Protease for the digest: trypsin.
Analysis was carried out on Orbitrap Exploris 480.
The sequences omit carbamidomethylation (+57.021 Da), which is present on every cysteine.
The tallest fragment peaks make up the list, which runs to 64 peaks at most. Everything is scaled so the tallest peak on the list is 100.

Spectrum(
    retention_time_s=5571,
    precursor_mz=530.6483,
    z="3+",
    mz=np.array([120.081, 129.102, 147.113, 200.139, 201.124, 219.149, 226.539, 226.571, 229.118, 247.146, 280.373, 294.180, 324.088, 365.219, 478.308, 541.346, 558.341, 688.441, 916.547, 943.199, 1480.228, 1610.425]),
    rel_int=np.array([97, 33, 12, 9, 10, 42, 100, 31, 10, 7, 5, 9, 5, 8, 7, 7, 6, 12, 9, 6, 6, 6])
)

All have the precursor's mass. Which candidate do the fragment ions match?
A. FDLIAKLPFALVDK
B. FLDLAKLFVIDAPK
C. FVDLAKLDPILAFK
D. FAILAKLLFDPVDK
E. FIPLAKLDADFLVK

C
b and y ions with a match: 1 for A, 1 for B, 8 for C, 1 for D and 1 for E.

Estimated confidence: 0.99
What each peak is: 147.113 = y1 +K, 294.180 = y2 +F, 365.219 = y3 +A, 478.308 = y4 +L, 688.441 = y6 +PI, 916.547 = y8 +LD, 558.341 = y10(2+) +AK, 247.146 = b2 +FV, 129.102 = y1-H2O, 219.149 = a2, 200.139 = internal AK, 201.124 = internal DL-CO, 229.118 = internal DL, 120.081 = imm F